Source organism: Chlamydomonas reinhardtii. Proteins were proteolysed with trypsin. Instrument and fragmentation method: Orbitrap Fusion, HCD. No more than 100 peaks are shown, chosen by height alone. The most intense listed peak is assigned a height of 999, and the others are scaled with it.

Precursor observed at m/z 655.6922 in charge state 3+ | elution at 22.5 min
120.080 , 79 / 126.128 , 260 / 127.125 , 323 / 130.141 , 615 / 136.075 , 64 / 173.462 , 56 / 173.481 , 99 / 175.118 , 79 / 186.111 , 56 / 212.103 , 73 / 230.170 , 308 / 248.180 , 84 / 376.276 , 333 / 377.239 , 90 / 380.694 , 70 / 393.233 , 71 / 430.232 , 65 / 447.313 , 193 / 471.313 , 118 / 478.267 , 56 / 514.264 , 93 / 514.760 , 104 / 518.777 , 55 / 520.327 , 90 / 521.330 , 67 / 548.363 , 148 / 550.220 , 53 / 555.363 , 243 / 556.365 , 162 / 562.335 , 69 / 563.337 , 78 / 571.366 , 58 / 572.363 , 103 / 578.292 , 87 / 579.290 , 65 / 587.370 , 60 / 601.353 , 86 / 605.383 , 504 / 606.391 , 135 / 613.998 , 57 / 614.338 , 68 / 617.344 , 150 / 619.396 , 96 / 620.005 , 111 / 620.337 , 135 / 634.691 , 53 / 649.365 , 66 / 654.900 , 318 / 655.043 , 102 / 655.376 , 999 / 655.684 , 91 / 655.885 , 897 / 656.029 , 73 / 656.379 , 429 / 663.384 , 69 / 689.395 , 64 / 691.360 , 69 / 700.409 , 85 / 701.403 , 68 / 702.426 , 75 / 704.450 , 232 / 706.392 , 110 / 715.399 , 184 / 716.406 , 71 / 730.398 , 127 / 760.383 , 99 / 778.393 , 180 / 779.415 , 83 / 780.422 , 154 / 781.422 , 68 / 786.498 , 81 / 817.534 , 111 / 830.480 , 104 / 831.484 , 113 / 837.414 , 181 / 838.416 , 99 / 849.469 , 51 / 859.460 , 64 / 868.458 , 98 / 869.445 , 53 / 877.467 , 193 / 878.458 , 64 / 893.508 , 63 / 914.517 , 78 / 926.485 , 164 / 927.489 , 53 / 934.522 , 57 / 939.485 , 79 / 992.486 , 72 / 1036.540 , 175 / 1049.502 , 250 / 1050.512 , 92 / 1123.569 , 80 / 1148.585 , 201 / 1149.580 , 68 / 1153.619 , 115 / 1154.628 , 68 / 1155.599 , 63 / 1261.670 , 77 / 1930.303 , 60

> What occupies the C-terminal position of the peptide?
The residue is lysine (K).

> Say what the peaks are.
- 376.276: y1 +K(+229.16)
- 447.313: y2 +A
- 562.335: y3 +N(+0.98)
- 649.365: y4 +S
- 706.392: y5 +G
- 869.445: y6 +Y
- 1153.619: y9 +NIG
- 471.313: b3 +(+229.16)-GAL
- 715.399: b5 +PM(+15.99)
- 926.485: b7 +PN
- 655.684: prec+++
- 136.075: imm Y
- 230.170: whole tag
- 126.128: tag reporter
- 127.125: tag reporter
- 130.141: tag reporter
- 716.406: b5 M+1
- 927.489: b7 M+1
- 1154.628: y9 M+1

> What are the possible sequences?
(+229.16)-GALPM(+15.99)PNIGYGSN(+0.98)AK(+229.16)
Certainty: 90%
Runners-up: (+229.16)-GALP(+15.99)MPNIGYGSN(+0.98)AK(+229.16) (prob. 10%)
These differ only in where the modification sits.

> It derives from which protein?
Uncharacterized protein (CHLRE_06g289550v5, A8J2G4), residues 49 to 63.